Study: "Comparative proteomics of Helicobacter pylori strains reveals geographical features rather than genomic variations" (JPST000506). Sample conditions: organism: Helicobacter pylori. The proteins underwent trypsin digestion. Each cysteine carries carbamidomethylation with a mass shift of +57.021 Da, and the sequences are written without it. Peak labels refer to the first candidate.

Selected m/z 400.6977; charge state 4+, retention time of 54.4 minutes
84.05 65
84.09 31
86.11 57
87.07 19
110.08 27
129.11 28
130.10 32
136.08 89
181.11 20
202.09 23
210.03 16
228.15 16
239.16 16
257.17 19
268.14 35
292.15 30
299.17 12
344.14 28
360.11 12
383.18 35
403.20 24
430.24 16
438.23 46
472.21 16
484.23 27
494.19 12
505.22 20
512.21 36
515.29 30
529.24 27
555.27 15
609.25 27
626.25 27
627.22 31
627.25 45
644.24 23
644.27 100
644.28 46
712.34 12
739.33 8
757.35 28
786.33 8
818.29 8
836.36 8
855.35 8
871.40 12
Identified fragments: y_3 +YQK at 438.23; b_4 at 529.24; b_5 +D at 644.27; b_6 +L at 757.35; b_7 +N at 871.40; y_5-NH3 at 712.34; b_2-NH3 at 268.14; b_4-NH3 at 512.21; b_5-H2O at 626.25; b_6-H2O at 739.33; a_2 at 257.17
Top candidate: QRDEDLNQYYQK [probable]
PTMs: none
Calculated monoisotopic mass: 1598.7325 Da
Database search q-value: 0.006
From protein: Lon protease (lon, P55995)
Taxon: Helicobacter pylori
Observed mass: 1598.762 Da